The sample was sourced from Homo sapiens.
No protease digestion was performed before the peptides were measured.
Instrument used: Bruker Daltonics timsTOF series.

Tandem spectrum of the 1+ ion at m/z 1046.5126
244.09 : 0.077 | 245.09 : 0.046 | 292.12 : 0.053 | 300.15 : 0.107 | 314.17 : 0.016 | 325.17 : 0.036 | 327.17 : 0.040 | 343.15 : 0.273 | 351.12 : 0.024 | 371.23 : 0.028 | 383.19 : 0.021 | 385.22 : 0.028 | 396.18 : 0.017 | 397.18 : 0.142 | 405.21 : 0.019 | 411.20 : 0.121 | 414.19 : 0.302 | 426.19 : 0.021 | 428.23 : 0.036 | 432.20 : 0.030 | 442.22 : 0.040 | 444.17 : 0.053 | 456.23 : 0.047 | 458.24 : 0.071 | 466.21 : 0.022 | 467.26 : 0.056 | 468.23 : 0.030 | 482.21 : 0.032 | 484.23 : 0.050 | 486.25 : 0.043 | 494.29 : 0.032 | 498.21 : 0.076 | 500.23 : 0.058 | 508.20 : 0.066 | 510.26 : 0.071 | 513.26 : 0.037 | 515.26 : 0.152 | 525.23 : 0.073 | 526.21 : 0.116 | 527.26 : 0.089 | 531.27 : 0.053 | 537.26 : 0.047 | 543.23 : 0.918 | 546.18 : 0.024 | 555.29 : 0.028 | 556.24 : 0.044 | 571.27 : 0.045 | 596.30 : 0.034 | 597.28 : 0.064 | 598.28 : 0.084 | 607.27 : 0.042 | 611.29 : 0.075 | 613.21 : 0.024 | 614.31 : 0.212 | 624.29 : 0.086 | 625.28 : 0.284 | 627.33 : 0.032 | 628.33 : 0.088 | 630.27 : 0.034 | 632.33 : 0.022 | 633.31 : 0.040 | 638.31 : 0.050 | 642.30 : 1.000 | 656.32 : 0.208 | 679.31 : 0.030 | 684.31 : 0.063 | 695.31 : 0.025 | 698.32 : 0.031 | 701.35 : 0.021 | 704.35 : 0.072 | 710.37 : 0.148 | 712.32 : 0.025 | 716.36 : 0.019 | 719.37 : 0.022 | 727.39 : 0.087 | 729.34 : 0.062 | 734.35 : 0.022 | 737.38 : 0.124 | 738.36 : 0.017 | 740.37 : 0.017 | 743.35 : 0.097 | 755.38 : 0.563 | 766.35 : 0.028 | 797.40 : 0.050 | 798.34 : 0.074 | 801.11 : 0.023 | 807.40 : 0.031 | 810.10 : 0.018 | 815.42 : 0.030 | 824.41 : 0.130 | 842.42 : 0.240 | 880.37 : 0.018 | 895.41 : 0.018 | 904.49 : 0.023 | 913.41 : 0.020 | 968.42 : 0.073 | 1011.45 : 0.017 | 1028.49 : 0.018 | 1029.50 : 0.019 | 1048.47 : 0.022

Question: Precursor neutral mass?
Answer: 1045.505 Da, which is the difference m/z − 1.00728 multiplied by 1.

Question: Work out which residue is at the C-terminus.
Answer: W = tryptophan.

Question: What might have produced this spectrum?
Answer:
1) DQVAEVLSW: 99%

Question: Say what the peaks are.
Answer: 244.09 b(2), 292.12 y(2), 300.15 internal VAE, 343.15 b(3), 396.18 b(4)-H2O, 405.21 y(3), 414.19 b(4), 525.23 b(5)-H2O, 526.21 b(5)-NH3, 543.23 b(5), 614.31 a(6), 624.29 b(6)-H2O, 625.28 b(6)-NH3, 633.31 y(5), 642.30 b(6), 704.35 y(6), 727.39 a(7), 737.38 b(7)-H2O, 738.36 b(7)-NH3, 755.38 b(7), 824.41 b(8)-H2O, 842.42 b(8), 1028.49 parent-H2O, 1029.50 parent-H2O isotope

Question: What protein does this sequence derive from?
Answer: Signal transducer and activator of transcription 3 (STAT3, P40763), residues 502 to 510.

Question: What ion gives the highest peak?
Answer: Assignment for m/z 642.30: b(6), i.e. the first 6 residues (DQVAEV), charge 1+.